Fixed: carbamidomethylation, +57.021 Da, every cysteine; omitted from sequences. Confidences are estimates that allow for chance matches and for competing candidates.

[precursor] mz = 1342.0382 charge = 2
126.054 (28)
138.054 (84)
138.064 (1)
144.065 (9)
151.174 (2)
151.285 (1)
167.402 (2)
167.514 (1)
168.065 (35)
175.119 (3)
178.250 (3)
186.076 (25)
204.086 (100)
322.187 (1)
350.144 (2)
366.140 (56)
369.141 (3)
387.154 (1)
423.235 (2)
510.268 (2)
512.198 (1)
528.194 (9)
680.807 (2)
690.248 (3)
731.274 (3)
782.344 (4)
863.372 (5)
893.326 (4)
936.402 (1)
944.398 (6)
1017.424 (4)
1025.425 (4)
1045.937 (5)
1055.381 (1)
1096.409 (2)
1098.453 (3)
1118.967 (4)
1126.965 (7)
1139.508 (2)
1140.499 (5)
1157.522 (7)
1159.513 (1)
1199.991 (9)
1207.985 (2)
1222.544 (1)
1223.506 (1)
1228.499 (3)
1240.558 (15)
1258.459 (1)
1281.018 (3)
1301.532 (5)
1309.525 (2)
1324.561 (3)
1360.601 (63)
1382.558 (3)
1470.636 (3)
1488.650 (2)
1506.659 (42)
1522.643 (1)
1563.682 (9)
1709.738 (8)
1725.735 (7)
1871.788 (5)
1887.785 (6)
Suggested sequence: EEQFN[+1524.5336]STFR via the M+1 peak, 0.90
Modified residues: an N-glycan of composition HexNAc2Hex6Fuc1 on N5
Elemental formula: C108H168N16O62
Calculated monoisotopic mass: 2681.0485 Da
Bond coverage: 5 of 8
Observed mass: 2682.062 Da (M+1 peak)
Order not shown by the fragments: E1-Q3, F4-N5
Fragment assignments:
126.054 (28) "?"
138.054 (84) "HexNAc fragment"
138.064 (1) "?"
144.065 (9) "HexNAc fragment"
151.174 (2) "?"
151.285 (1) "?"
167.402 (2) "?"
167.514 (1) "?"
168.065 (35) "HexNAc-2H2O"
175.119 (3) "y1"
178.250 (3) "?"
186.076 (25) "HexNAc-H2O"
204.086 (100) "HexNAc"
322.187 (1) "y2"
350.144 (2) "?"
366.140 (56) "HexHexNAc"
369.141 (3) "b3-H2O"
387.154 (1) "b3"
423.235 (2) "y3"
510.268 (2) "y4"
512.198 (1) "HexHexNAcFuc"
528.194 (9) "Hex2HexNAc"
680.807 (2) "Y1++"
690.248 (3) "?"
731.274 (3) "?"
782.344 (4) "Y2++"
863.372 (5) "Y3++"
893.326 (4) "?"
936.402 (1) "?"
944.398 (6) "Y4++"
1017.424 (4) "?"
1025.425 (4) "Y5++"
1045.937 (5) "?"
1055.381 (1) "?"
1096.409 (2) "?"
1098.453 (3) "?"
1118.967 (4) "?"
1126.965 (7) "?"
1139.508 (2) "?"
1140.499 (5) "?"
1157.522 (7) "Y0"
1159.513 (1) "?"
1199.991 (9) "?"
1207.985 (2) "?"
1222.544 (1) "?"
1223.506 (1) "?"
1228.499 (3) "?"
1240.558 (15) "?"
1258.459 (1) "?"
1281.018 (3) "?"
1301.532 (5) "?"
1309.525 (2) "?"
1324.561 (3) "?"
1360.601 (63) "Y1"
1382.558 (3) "?"
1470.636 (3) "?"
1488.650 (2) "?"
1506.659 (42) "Y1+Fuc"
1522.643 (1) "?"
1563.682 (9) "Y2"
1709.738 (8) "Y2+Fuc"
1725.735 (7) "Y3"
1871.788 (5) "?"
1887.785 (6) "Y4"

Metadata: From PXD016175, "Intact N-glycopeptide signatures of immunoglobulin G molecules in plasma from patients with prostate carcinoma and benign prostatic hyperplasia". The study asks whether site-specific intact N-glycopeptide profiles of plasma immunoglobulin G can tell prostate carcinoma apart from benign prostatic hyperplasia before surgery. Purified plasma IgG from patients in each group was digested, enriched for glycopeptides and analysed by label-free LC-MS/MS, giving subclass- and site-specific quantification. Sample details: organism: Homo sapiens; material: blood plasma, purified IgG; clinical group: benign prostatic hyperplasia; extract: HILIC N-glycopeptide enrichment. For digestion, trypsin was used. The instrument in this experiment was Orbitrap Fusion Lumos; ions were fragmented by HCD.